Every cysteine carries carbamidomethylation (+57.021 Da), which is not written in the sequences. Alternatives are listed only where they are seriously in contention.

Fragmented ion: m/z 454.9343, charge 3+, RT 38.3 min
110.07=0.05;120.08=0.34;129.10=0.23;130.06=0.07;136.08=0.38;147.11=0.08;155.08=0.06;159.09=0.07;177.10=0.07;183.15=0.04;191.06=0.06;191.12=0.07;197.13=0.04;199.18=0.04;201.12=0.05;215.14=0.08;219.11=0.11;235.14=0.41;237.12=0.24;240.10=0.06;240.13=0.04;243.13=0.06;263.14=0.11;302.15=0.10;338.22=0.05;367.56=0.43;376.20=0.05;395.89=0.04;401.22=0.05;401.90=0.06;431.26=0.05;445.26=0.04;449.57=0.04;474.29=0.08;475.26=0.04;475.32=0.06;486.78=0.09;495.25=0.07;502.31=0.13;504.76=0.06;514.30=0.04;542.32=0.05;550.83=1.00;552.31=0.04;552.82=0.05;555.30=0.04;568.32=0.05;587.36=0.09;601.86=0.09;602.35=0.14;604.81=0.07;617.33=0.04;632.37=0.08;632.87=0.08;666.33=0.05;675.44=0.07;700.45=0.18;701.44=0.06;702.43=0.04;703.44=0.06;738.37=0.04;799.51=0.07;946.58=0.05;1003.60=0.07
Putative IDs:
- VYPGFVLIRNGK (99%)
Modified residues: none
Calculated mass: 1361.7820 Da
Error: -0.6 ppm
Share of listed intensity explained: 59%
Observed mass: 1361.781 Da
Stretches of unproven order: I8-G11
Labelled peaks:
147.11  y(1)
587.36  y(5)
700.45  y(6)
799.51  y(7)
946.58  y(8)
1003.60  y(9)
502.31  y(9)^2+
550.83  y(10)^2+
367.56  y(10)^3+
632.37  y(11)^2+
263.14  b(2)
129.10  y(1)-H2O
542.32  y(10)-NH3^2+
514.30  b(9)-H2O^2+
235.14  a(2)
155.08  internal-PG
302.15  internal-PGF
401.22  internal-PGFV
120.08  imm(F)
136.08  imm(Y)
632.87  y(11)^2+ iso1

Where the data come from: Sample details: run type: standard. The fragmentation method was HCD. Sample: chemically synthesised peptides.